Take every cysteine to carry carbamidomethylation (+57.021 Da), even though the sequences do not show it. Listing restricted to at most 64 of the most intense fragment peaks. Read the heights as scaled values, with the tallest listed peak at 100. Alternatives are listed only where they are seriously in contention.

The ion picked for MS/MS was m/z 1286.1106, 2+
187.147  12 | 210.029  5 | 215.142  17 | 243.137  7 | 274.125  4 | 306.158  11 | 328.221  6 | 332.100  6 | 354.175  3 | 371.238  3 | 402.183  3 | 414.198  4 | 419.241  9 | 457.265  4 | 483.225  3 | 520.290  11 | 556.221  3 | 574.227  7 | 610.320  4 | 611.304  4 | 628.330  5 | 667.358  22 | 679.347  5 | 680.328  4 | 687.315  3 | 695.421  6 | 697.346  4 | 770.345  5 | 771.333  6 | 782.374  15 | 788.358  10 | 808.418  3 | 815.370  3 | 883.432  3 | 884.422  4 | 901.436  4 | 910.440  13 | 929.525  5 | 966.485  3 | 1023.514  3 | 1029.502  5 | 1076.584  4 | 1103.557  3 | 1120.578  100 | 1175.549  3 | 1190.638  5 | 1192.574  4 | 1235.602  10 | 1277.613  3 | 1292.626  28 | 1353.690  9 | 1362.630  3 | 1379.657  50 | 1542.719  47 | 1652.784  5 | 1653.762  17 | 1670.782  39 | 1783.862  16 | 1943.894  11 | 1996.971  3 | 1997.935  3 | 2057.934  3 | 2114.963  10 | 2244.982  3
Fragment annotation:
* 187.15 = a2
* 215.14 = b2
* 243.14 = int LE
* 274.13 = int CI
* 306.16 = y2
* 328.22 = b3
* 332.10 = int GNC
* 402.18 = int CIQ
* 414.20 = int LEGN
* 419.24 = y3
* 457.27 = b4
* 520.29 = y4
* 610.32 = b6-H2O
* 611.30 = b6-NH3
* 628.33 = b6
* 667.36 = y5
* 770.35 = b7-H2O
* 771.33 = b7-NH3
* 782.37 = y6
* 788.36 = b7
* 883.43 = b8-H2O
* 884.42 = b8-NH3
* 901.44 = b8
* 910.44 = y7
* 1023.51 = y8
* 1029.50 = b9
* 1103.56 = y9-NH3
* 1120.58 = y9
* 1175.55 = b10-NH3
* 1192.57 = b10
* 1235.60 = y10
* 1277.61 = prec-NH3(2+)
* 1292.63 = y11
* 1362.63 = y12-NH3
* 1379.66 = y12
* 1542.72 = y13
* 1652.78 = y14-H2O
* 1653.76 = y14-NH3
* 1670.78 = y14
* 1783.86 = y15
* 1943.89 = y16
* 2057.93 = y17
* 2114.96 = y18
Peptide matches:
1) TILEGNCIQYSGDPLQDFTLMR (prob. 99%)
PTMs: only the fixed ones | Precursor mass error: -3.1 ppm | Matched intensity: 86% | Cleavages seen: 19 of 21 | Species: Mus musculus | Measured neutral mass: 2570.207 Da | Order not fixed by the main ion series: T1-I2, M21-R22

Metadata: Sample from Mus musculus. The sample: strain: E14TG2a embryonic stem cells; material: nuclear extract; genotype: 3xHA-E2F6 expressing; treatment: anti-HA immunoprecipitation. The instrument in this experiment was Q Exactive Plus.